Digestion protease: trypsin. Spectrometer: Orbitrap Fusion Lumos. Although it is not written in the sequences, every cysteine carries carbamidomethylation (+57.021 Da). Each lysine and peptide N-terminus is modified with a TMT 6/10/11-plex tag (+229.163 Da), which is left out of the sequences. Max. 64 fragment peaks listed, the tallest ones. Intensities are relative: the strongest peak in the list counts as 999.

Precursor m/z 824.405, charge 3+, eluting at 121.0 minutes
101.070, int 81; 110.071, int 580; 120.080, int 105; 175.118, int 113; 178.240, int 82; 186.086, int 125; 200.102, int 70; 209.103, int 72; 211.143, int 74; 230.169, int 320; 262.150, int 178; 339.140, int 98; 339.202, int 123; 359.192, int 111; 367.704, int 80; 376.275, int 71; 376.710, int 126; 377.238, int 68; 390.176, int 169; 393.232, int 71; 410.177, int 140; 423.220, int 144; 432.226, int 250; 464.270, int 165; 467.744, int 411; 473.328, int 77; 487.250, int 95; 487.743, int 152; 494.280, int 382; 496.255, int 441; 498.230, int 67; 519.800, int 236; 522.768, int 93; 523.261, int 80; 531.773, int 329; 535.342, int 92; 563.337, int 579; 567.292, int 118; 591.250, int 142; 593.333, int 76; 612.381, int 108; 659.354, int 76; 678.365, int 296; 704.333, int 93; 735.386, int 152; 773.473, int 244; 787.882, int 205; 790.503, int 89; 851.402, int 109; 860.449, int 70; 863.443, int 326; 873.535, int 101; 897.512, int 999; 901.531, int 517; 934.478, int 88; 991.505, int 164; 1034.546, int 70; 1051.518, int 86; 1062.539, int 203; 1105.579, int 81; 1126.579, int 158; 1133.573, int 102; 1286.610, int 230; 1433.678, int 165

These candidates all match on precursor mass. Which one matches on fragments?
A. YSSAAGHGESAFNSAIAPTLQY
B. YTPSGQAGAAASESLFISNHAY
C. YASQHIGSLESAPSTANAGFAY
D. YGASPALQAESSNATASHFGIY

B - YTPSGQAGAAASESLFISNHAY. Match counts for b and y ions: 3 for A, 14 for B, 2 for C and 1 for D.

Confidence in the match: near certain
Assigned peaks: 390.176 [y3]; 591.250 [y5]; 704.333 [y6]; 851.402 [y7]; 1051.518 [y9]; 393.232 [b1]; 494.280 [b2]; 678.365 [b4]; 735.386 [b5]; 863.443 [b6]; 934.478 [b7]; 991.505 [b8]; 1062.539 [b9]; 1133.573 [b10]; 563.337 [a3]; 1034.546 [a9]; 1105.579 [a10]; 200.102 [AGA internal]; 339.140 [SNH internal]; 410.177 [SNHA internal]; 498.230 [PSGQAG internal]; 101.070 [imm. Q]; 110.071 [imm. H]; 120.080 [imm. F]; 230.169 [whole tag]